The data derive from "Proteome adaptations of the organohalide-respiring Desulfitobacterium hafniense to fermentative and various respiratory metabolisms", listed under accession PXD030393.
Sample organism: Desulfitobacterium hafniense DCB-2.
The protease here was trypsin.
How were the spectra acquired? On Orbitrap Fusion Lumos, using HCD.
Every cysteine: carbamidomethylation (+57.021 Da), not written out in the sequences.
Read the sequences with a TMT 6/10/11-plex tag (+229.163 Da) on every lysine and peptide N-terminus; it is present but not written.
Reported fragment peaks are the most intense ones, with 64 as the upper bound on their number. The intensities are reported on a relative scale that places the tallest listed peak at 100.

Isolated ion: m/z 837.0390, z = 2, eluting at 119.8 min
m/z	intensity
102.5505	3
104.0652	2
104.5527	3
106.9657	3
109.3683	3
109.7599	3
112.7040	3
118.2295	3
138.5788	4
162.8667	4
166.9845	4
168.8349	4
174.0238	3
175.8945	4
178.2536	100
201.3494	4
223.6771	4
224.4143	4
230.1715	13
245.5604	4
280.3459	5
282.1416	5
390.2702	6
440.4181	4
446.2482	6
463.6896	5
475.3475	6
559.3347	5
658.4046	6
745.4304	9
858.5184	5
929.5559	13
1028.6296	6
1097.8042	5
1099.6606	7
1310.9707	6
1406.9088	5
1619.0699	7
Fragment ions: 475.3475 -> y2 +VK; 446.2482 -> b2 +ES; 559.3347 -> b3 +L; 658.4046 -> b4 +V; 745.4304 -> b5 +S; 858.5184 -> b6 +L; 929.5559 -> b7 +A; 1028.6296 -> b8 +V; 1099.6606 -> b9 +A; 230.1715 -> cleaved tag
Proposed peptides:
1. ESLVSLAVAVVK: 99%
Stretches of unproven order: E1-S2, V11-K12